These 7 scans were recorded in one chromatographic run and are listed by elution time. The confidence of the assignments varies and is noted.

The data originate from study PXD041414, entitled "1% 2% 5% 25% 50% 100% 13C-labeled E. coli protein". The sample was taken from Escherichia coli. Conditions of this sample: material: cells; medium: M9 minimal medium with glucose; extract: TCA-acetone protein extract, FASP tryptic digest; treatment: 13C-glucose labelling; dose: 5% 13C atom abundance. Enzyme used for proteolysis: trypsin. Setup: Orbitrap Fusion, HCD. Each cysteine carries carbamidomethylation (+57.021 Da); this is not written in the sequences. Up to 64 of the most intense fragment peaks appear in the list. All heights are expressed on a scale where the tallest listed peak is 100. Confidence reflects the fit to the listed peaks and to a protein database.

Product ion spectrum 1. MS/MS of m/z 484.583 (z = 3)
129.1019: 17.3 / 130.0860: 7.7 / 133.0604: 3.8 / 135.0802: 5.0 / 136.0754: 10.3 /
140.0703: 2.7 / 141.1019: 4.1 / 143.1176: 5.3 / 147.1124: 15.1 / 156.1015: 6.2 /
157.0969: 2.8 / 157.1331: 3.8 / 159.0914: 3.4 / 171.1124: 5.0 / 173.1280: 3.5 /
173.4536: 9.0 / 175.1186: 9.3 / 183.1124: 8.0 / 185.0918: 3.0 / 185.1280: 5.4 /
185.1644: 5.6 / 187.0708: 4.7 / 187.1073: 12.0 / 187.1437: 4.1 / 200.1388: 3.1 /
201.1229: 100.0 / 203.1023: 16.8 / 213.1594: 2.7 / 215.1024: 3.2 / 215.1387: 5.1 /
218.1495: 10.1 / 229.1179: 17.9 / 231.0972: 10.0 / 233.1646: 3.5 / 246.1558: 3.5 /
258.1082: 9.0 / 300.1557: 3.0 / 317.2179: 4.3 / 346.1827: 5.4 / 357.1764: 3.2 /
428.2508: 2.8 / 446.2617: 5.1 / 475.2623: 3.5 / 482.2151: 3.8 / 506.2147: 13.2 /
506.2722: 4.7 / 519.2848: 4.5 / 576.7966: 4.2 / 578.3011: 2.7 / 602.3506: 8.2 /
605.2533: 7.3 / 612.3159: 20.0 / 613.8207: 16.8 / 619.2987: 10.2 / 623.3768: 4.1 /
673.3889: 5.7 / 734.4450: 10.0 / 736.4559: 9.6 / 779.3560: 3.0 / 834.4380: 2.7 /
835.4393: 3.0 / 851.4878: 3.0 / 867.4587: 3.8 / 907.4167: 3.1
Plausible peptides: not identified

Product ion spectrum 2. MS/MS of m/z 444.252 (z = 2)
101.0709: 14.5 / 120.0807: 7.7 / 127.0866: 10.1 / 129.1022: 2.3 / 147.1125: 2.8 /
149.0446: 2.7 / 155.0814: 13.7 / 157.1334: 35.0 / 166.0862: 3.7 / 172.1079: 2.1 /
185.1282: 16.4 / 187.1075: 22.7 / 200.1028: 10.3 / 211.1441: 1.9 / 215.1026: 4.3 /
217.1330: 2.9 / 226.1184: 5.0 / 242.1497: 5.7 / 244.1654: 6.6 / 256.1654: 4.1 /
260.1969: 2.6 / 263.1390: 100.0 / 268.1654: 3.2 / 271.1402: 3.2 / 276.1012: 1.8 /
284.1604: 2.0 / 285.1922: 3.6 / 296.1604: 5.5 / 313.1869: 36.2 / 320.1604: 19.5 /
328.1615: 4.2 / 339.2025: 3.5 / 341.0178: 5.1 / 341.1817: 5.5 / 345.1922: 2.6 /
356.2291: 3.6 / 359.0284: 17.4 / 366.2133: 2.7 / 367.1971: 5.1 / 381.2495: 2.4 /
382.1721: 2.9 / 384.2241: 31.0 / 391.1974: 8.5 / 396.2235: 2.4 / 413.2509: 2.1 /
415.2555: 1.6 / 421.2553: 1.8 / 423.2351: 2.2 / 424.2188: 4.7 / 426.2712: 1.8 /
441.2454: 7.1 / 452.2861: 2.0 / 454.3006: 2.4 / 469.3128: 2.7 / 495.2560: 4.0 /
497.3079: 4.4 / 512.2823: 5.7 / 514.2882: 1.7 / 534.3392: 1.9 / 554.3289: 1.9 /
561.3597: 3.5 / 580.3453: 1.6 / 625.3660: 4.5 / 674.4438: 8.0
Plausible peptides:
  ALQAIAGPF (high, 99%)
Interpreted peaks: y(1) (166.0862), y(2) (263.1390), y(3) (320.1604), y(4) (391.1974), b(2) (185.1282), b(3) (313.1869), b(4) (384.2241), b(5) (497.3079), b(7) (625.3660), b(3)-NH3 (296.1604), b(4)-H2O (366.2133), b(4)-NH3 (367.1971), a(2) (157.1334), a(3) (285.1922), a(4) (356.2291), a(5) (469.3128), internal-GP-CO (127.0866), internal-GP (155.0814), internal-QA-CO (172.1079), internal-QA (200.1028), internal-AGP (226.1184), internal-LQ (242.1497), internal-AIA (256.1654), internal-IAGP (339.2025), internal-LQAI (426.2712), imm(Q) (101.0709), imm(F) (120.0807)

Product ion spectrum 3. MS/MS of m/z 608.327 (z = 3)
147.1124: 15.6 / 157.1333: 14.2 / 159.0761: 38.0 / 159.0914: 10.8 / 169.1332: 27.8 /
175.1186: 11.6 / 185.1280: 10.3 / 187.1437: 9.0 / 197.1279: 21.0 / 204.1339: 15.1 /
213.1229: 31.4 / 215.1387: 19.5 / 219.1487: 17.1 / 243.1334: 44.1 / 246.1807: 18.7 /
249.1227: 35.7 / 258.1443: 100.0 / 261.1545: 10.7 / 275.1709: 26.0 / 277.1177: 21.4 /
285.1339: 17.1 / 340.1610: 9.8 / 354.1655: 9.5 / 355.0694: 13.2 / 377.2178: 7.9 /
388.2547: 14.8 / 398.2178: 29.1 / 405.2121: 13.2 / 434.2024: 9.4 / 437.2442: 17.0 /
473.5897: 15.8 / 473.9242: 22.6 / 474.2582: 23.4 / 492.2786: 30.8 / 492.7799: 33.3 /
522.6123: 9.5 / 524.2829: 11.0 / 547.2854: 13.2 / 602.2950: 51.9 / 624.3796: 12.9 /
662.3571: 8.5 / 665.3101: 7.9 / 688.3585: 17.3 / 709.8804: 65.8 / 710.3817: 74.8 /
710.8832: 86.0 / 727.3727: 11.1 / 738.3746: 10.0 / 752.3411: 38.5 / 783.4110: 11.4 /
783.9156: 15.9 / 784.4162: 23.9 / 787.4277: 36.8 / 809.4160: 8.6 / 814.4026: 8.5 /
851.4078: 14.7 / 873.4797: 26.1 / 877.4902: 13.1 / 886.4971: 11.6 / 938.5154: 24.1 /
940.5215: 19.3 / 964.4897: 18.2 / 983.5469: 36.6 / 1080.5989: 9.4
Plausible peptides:
  SAVFPGGQGGPLMHVIAGK (fairly high, 90%)
Interpreted peaks: y(1) (147.1124), y(2) (204.1339), y(3) (275.1709), y(4) (388.2547), y(6) (624.3796), y(15)++ (709.8804), y(16)++ (783.4110), y(16)+++ (522.6123), b(2) (159.0761), b(3) (258.1443), b(4) (405.2121), a(4) (377.2178), internal-PGGQ (340.1610), y(15)++ isotope (710.3817), y(15)++ 2nd isotope (710.8832), y(16)++ isotope (783.9156), y(16)++ 2nd isotope (784.4162)

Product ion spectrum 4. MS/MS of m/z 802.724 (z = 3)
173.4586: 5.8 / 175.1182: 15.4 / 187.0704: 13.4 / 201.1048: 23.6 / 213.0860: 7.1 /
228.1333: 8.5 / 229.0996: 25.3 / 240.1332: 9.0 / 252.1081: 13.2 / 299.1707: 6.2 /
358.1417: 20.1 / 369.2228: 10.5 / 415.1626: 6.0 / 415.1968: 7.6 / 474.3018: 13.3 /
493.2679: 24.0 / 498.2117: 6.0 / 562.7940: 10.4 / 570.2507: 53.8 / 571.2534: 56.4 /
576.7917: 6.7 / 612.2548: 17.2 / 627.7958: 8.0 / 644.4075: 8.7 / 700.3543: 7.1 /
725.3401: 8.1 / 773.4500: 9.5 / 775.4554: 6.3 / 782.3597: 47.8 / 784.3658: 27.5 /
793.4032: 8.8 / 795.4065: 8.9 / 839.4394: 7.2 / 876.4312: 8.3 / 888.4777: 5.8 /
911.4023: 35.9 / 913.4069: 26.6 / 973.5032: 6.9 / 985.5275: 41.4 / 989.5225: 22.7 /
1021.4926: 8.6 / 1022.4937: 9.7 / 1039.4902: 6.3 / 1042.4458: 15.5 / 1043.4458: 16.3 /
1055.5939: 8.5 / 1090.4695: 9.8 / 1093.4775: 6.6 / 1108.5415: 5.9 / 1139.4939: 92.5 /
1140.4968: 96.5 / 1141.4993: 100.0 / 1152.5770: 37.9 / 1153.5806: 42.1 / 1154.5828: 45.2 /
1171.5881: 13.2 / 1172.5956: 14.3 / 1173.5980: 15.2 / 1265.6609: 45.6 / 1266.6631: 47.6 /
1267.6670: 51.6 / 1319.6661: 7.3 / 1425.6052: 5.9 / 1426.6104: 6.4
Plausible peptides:
  LNAQPHGASLYLPMEGLNCYR isolated at M+2 (high, 99%)
Interpreted peaks: y(1) (175.1182), y(3) (498.2117), y(4) (612.2548), y(5) (725.3401), y(6) (782.3597), y(7) (911.4023), y(8) (1042.4458), y(9) (1139.4939), y(9)++ (570.2507), b(2) (228.1333), b(3) (299.1707), b(9) (876.4312), b(10) (989.5225), b(11) (1152.5770), b(11)++ (576.7917), b(12) (1265.6609), b(7)-H2O (700.3543), internal-PME (358.1417), internal-PMEG (415.1626), y(8) isotope (1043.4458), y(9) isotope (1140.4968), y(9) 2nd isotope (1141.4993), b(11) isotope (1153.5806), b(11) 2nd isotope (1154.5828), b(12) isotope (1266.6631), b(12) 2nd isotope (1267.6670)

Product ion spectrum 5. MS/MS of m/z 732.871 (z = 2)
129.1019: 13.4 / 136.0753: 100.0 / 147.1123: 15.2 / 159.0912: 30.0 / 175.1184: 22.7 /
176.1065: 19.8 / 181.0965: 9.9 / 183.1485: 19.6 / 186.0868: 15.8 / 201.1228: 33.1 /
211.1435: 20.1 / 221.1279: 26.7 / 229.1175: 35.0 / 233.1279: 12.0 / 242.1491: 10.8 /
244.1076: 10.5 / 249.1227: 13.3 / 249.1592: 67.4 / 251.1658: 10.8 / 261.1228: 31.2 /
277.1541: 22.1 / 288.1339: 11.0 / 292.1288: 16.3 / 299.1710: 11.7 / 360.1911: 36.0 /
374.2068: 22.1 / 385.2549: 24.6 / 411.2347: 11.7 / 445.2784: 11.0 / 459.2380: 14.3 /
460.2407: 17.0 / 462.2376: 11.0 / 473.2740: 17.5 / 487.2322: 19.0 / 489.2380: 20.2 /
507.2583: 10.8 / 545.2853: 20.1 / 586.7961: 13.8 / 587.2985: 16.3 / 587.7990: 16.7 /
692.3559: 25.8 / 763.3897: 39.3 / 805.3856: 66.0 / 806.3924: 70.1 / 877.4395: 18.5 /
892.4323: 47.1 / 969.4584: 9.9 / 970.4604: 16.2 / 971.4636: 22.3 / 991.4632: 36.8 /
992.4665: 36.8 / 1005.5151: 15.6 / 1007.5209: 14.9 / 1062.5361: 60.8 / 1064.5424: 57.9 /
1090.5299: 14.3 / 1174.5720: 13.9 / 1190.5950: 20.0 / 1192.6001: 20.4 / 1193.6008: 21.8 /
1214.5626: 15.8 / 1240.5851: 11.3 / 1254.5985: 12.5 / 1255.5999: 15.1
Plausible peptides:
  LPYVWPESVSMR isolated at M+1 (medium, 70%)
Interpreted peaks: y(1) (175.1184), y(7) (805.3856), y(8) (991.4632), y(9) (1090.5299), b(2) (211.1435), b(3) (374.2068), b(4) (473.2740), y(8)-H2O++ (487.2322), a(2) (183.1485), a(4) (445.2784), internal-PYV (360.1911), imm(Y) (136.0753), imm(W) (159.0912), y(7) isotope (806.3924), y(8) isotope (992.4665)

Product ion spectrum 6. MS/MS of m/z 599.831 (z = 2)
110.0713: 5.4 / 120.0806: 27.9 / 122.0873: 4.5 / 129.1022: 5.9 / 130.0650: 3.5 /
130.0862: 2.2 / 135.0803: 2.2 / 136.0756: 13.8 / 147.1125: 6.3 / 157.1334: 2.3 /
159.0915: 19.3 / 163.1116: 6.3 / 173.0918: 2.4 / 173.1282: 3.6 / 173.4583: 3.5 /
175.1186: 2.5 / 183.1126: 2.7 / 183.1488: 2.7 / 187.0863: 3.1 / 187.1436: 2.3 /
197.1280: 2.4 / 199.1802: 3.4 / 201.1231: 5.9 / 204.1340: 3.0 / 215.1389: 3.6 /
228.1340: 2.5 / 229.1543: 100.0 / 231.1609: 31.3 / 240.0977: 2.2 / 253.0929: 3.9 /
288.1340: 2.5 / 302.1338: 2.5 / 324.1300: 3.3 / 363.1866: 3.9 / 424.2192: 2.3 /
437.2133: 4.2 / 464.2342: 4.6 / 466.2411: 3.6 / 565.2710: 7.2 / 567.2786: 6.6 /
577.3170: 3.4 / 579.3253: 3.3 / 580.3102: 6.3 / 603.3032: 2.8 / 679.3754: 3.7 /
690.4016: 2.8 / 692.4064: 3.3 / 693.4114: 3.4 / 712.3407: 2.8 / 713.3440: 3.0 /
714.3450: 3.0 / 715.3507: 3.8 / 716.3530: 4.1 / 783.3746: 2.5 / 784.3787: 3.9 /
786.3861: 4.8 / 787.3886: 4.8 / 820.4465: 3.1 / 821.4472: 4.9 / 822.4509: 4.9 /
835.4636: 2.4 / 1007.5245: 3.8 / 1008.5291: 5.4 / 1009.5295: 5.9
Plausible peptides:
  SIYGVVGVGYGK (fairly high, 85%)
Interpreted peaks: y(1) (147.1125), y(2) (204.1340), y(4) (424.2192), y(6) (580.3102), y(7) (679.3754), y(9) (835.4636), b(2) (201.1231), y(1)-H2O (129.1022), y(1)-NH3 (130.0862), b(2)-H2O (183.1126), a(2) (173.1282), imm(Y) (136.0756)

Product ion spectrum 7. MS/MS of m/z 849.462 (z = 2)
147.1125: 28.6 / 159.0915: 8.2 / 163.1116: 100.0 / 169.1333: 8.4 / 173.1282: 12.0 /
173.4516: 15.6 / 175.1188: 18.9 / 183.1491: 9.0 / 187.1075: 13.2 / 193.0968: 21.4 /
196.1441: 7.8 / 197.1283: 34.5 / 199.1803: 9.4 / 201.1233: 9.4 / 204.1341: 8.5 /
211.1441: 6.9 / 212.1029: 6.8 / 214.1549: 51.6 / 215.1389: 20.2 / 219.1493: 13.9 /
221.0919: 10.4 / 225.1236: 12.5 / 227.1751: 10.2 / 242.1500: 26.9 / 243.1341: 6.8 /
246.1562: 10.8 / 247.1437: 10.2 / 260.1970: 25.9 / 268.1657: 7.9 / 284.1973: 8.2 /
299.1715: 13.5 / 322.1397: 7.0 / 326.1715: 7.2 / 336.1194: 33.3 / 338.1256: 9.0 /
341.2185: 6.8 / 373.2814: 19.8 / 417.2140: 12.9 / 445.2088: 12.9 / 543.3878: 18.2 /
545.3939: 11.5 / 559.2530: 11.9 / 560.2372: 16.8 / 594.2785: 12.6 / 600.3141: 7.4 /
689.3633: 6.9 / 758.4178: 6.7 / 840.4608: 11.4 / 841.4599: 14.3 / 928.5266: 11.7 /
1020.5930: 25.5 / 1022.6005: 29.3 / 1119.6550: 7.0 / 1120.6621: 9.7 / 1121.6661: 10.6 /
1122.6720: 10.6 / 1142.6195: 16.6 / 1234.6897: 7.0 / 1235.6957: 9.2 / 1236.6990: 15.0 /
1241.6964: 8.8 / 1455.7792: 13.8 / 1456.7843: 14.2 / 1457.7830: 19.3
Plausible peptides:
  QLGYDVGCFIGIILK isolated at M+2 (high, 99%)
Interpreted peaks: y(1) (147.1125), y(2) (260.1970), y(3) (373.2814), y(5) (543.3878), y(9) (1020.5930), y(10) (1119.6550), y(11) (1234.6897), b(2) (242.1500), b(3) (299.1715), b(2)-NH3 (225.1236), b(4)-NH3 (445.2088), b(5)-H2O (559.2530), b(5)-NH3 (560.2372), a(2) (214.1549), internal-IGI (284.1973), internal-GYD (336.1194), y(10) isotope (1120.6621), y(10) 2nd isotope (1121.6661), y(10) 3rd isotope (1122.6720), y(11) isotope (1235.6957), y(11) 2nd isotope (1236.6990)